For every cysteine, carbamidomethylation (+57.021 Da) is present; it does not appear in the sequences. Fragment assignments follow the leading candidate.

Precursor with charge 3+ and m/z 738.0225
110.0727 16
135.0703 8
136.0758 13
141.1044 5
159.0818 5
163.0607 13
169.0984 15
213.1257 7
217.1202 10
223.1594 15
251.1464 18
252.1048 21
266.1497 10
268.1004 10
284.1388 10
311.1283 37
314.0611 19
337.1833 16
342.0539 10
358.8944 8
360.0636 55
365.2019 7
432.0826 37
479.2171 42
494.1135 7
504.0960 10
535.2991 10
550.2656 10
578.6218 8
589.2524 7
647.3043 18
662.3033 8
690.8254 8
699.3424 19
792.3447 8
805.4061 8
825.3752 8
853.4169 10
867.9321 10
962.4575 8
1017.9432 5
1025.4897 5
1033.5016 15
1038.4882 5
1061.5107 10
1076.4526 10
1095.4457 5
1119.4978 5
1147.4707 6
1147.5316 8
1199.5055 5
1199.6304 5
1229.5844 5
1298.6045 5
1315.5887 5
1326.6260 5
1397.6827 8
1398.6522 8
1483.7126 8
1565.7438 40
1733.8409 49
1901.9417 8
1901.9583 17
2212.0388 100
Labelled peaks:
| m/z | ion |
|---|---|
| 311.1283 | y2 +YE |
| 479.2171 | y4 +PA |
| 647.3043 | y6 +PA |
| 251.1464 | b2 +HL |
| 535.2991 | b6 |
| 1061.5107 | b11 |
| 1326.6260 | b14 +HGA |
| 1397.6827 | b15 +A |
| 699.3424 | b15^2 |
| 1565.7438 | b17 +PA |
| 1733.8409 | b19 +PA |
| 1901.9417 | b21 +PA |
| 1398.6522 | y14-H2O |
| 690.8254 | b15-NH3^2 |
| 223.1594 | a2 |
| 266.1497 | PAP internal |
| 110.0727 | immonium H |
| 136.0758 | immonium Y |
Possible peptides:
1. HLGGAVSSSQHHGAAPAPAPAYE, 90%
Mods: none
Elemental formula: C96H142N30O31
Monoisotopic mass: 2211.0457 Da
Precursor error: -0.0 ppm
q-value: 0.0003
Order not shown by the fragments: H1-L2, G3-V6, S7-H11, H12-A14, P16-A17, P18-A19, P20-A21, Y22-E23

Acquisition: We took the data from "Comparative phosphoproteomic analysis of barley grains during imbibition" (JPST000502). Recorded for this sample: organism: Hordeum vulgare; strain: Golden Promise; material: embryo; extract: phosphopeptide enrichment (HAMMOC, titania). Proteins were digested with trypsin. The experiment used TripleTOF 5600 as its mass spectrometer.